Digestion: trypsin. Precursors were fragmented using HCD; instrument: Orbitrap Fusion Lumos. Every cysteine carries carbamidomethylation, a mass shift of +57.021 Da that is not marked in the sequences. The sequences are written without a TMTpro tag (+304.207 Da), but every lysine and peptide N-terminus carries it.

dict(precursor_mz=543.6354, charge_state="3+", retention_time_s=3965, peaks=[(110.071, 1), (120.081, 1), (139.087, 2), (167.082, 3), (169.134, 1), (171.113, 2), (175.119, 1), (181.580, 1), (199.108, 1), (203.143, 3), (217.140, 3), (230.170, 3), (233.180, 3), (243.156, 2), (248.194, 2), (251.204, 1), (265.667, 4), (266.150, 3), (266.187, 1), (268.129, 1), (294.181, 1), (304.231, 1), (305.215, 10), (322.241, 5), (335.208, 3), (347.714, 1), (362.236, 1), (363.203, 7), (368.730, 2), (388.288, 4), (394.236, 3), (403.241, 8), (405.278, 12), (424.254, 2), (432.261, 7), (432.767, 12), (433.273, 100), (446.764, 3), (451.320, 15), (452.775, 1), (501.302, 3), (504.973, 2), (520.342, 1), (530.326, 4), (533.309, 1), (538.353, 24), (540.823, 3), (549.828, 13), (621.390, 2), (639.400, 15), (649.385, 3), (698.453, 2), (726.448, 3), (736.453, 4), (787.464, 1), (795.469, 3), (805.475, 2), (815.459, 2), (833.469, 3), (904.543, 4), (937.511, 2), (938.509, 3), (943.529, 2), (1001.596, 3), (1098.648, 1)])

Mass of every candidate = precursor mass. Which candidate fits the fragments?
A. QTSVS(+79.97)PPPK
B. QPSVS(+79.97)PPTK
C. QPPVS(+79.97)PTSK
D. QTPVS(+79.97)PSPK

Option: C; peptide: QPPVS(+79.97)PTSK. Matches among the b and y ions: 2 for A, 3 for B, 8 for C and 2 for D.

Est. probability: 99%
Peak labels: 451.320 (y1 +K) | 538.353 (y2 +S) | 639.400 (y3 +T) | 736.453 (y4 +P) | 368.730 (y4^2) | 433.273 (b1 +Q) | 530.326 (b2 +P) | 726.448 (b4 +PV) | 520.342 (y2-H2O) | 621.390 (y3-H2O) | 805.475 (y5-H3PO4) | 403.241 (y5-H3PO4^2) | 904.543 (y6-H3PO4) | 452.775 (y6-H3PO4^2) | 1001.596 (y7-H3PO4) | 501.302 (y7-H3PO4^2) | 1098.648 (y8-H3PO4) | 549.828 (y8-H3PO4^2) | 795.469 (b5-H3PO4) | 405.278 (a1) | 698.453 (a4) | 171.113 (int(PT-CO)) | 199.108 (int(PT)) | 294.181 (int(PPV)) | 305.215 (whole tag)